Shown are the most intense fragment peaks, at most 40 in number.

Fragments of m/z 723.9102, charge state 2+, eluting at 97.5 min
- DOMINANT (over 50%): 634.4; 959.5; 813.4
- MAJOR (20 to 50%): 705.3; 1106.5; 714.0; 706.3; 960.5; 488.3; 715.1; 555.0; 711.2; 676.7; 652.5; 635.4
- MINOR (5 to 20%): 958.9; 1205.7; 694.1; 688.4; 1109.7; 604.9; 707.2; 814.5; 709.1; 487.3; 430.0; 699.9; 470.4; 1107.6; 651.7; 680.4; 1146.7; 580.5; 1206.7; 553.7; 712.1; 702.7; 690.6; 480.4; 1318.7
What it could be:
- KLVFPIDFPSQR 0.99
PTMs: none; Calculated mass: 1445.8031 Da; Matched intensity: 49%; Backbone bonds with an ion: 6 of 11; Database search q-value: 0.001; Observed mass: 1445.806 Da; Order taken from the database: P5-D7, P9-R12
Peak assignments:
634.4	y5
959.5	y8
813.4	b7
1106.5	y9
488.3	b4
635.4	y5 isotope
1205.7	y10
814.5	b7 isotope
487.3	y4
470.4	b4-H2O
1107.6	y9 isotope
680.4	b6-H2O
1206.7	y10 isotope
553.7	y9++
480.4	y8++
1318.7	y11

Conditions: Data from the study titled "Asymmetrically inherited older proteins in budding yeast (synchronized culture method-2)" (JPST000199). The biological source of the sample is Saccharomyces cerevisiae. The sample: run type: fraction series; material: daughter cells; time: one synchronized cell cycle from virgin G1 cells; fraction: 22. The digestion used trypsin. MS/MS acquired on LTQ Orbitrap. Low-resolution MS/MS; allow 0.5 m/z on fragment masses.